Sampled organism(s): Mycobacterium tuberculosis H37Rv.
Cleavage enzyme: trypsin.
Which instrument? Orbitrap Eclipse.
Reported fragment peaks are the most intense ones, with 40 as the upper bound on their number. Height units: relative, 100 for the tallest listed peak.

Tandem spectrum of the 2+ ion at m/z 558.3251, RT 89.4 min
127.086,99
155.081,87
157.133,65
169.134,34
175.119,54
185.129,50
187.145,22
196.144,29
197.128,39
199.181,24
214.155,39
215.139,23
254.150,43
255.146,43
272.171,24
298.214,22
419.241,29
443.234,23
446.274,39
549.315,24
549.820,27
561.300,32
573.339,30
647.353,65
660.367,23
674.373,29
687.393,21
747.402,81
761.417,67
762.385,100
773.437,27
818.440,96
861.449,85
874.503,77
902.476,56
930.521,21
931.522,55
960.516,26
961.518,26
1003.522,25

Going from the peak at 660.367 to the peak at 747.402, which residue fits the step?
Subtraction gives 87.035, which matches the residue mass of serine (S) (87.032).

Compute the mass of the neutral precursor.
First m/z − 1.00728, then × 2: 1114.636 Da.

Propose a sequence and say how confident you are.
ALLASVDALSR (0.99)

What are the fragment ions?
a2: 157.133
y1: 175.119
b2: 185.129
b3: 298.214
y4: 446.274
precursor-H2O²⁺: 549.315
precursor-H2O²⁺ iso1: 549.820
y5: 561.300
y6: 660.367
y7: 747.402
y8: 818.440
y9: 931.522

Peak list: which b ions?
b2 and b3.

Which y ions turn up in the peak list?
y1, y4, y5, y6, y7, y8 and y9.